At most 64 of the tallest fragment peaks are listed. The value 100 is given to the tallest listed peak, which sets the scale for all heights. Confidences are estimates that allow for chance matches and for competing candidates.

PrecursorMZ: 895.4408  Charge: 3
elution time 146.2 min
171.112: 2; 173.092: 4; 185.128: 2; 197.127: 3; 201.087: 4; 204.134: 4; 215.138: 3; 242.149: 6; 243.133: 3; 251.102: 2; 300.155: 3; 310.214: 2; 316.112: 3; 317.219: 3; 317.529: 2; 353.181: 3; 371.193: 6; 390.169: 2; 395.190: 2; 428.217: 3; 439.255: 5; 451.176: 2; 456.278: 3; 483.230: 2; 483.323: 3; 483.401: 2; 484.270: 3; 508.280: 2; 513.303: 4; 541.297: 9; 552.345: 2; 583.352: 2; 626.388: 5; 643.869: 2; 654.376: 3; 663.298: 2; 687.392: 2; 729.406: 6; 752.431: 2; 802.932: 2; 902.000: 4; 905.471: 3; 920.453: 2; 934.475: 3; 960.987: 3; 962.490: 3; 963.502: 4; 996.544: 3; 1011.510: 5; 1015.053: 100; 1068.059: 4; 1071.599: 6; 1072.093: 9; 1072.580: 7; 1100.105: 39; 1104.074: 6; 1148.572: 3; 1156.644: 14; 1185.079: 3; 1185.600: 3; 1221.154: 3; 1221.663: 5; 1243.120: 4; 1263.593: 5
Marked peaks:
- y2, 204.13
- y3, 317.22
- y6, 687.39
- y8, 963.50
- y17^2, 960.99
- y18^2, 1011.51
- y19^2, 1068.06
- b2, 201.09
- b3, 316.11
- b6, 663.30
- a2, 173.09
Leading candidate: AEDYALTIGSHSFIDTFEEQLIGK
Chance of being right: 0.90
Modifications: none; Molecular formula: C121H182N28O41; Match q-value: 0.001; Protein match: Trigger factor (tig, A0A3E2VFI7); Protein positions: 184-207; Protein's organism: Enterocloster citroniae; Stretches of unproven order: A1-E2, Y4-A5, I8-T16, F17-E18, E19-L21, G23-K24
Probable second peptide in the scan: AGLELGIPEYLVFRQPFPGPGLGVR (3+), giving b3 242.15, b4 371.19, b6 541.30, b7 654.38

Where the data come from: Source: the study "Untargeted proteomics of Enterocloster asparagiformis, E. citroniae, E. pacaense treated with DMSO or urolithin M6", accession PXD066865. The peptides result from digestion with trypsin. Note that the instrument was Orbitrap Fusion.